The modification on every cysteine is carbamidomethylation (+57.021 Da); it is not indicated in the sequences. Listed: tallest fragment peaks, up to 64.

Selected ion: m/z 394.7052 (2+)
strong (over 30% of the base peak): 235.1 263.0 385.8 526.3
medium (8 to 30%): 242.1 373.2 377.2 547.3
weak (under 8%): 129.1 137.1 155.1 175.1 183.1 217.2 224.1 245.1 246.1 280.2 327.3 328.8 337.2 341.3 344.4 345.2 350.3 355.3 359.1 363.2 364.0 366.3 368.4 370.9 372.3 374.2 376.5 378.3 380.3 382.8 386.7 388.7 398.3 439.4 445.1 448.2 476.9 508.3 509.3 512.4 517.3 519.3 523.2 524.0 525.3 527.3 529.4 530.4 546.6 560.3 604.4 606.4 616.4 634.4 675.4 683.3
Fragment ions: [(155.1, "y1"), (242.1, "y2"), (341.3, "y3"), (526.3, "y5"), (337.2, "y6^2+"), (263.0, "b2"), (448.2, "b4"), (547.3, "b5"), (634.4, "b6"), (137.1, "y1-H2O"), (224.1, "y2-H2O"), (508.3, "y5-H2O"), (509.3, "y5-NH3"), (373.2, "b3-H2O"), (235.1, "a2"), (363.2, "a3"), (519.3, "a5"), (606.4, "a6"), (385.8, "p-H2O^2+"), (527.3, "y5 isotope")]
Suggested sequence: DFQGVSK(+8.01) (99%)
Modifications: a heavy SILAC label on K7
Molecular formula: C28[13C]6H53N7[15N]2O12
Mass error: +0.4 ppm
Bonds covered: 5 of 6
Source protein: Large ribosomal subunit protein uL5 (rplE, A6QJ80)
Position in protein: 113-119
Measured neutral mass: 787.396 Da

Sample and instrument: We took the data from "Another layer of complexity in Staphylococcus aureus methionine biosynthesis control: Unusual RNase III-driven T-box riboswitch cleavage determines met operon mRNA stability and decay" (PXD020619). Organism(s): Staphylococcus aureus subsp. aureus str. Newman. Protease: trypsin. Tandem mass spectra were obtained by CID. Fragments were measured at unit resolution, so match them within 0.5 m/z.